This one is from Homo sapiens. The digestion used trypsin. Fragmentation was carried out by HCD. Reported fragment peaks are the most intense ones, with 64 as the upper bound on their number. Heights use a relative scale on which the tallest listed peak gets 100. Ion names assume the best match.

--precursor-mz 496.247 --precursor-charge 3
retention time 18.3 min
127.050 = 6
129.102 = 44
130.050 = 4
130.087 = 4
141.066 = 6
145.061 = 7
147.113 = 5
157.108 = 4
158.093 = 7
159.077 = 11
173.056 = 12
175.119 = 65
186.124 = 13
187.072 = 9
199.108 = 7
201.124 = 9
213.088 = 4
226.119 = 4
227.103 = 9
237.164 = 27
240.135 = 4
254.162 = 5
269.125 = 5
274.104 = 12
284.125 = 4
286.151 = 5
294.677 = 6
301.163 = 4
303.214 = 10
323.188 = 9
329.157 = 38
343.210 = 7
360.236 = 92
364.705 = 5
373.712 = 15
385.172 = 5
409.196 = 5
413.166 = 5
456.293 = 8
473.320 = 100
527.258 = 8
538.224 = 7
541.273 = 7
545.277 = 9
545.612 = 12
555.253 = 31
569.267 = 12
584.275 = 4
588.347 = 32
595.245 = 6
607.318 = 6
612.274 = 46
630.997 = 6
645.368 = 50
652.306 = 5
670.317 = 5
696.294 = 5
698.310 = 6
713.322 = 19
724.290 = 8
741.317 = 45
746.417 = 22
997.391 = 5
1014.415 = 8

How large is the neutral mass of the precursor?
The calculation (m/z − 1.00728) × 3 returns 1485.719 Da.

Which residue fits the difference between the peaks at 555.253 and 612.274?
Here the gap is 57.021, a match for glycine (G) with its residue mass of 57.021.

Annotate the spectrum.
y4: 473.32
y3: 360.24
y1: 175.12
y6: 645.37
b5: 612.27
b6: 741.32
b2: 329.16
y5: 588.35
b4: 555.25
y4++: 237.16
y7: 746.42
a6: 713.32
y7++: 373.71
int(GK): 186.12
b1: 173.06
int(TGD): 274.10
int(TG): 159.08
y2: 303.21
int(PE): 227.10
int(EG): 187.07
y6++: 323.19
b9: 1014.42
b6-NH3: 724.29
y4-NH3: 456.29
a4: 527.26
y3-NH3: 343.21
y1-NH3: 158.09
int(PE-CO): 199.11
b4-NH3: 538.22
a1: 145.06
y5++: 294.68
b5-NH3: 595.25
int(TG-H2O): 141.07
y7-H2O++: 364.71
b4-H2O++: 269.13
b9-NH3: 997.39
int(PEGE): 413.17
int(RP): 254.16
int(PEG): 284.13
a2: 301.16
y1-H2O: 157.11
a5: 584.28

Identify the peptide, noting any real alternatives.
[Carbamyl]-ERPEGETGDLGKR (confidence 0.99)

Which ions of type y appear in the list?
y1, y2, y3, y4, y5, y6 and y7.

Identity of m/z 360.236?
The signal at m/z 360.236 corresponds to y3, namely the last 3 residues (GKR), charge 1+.

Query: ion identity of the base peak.
m/z 473.320 is y4: the last 4 residues (LGKR), charge 1+.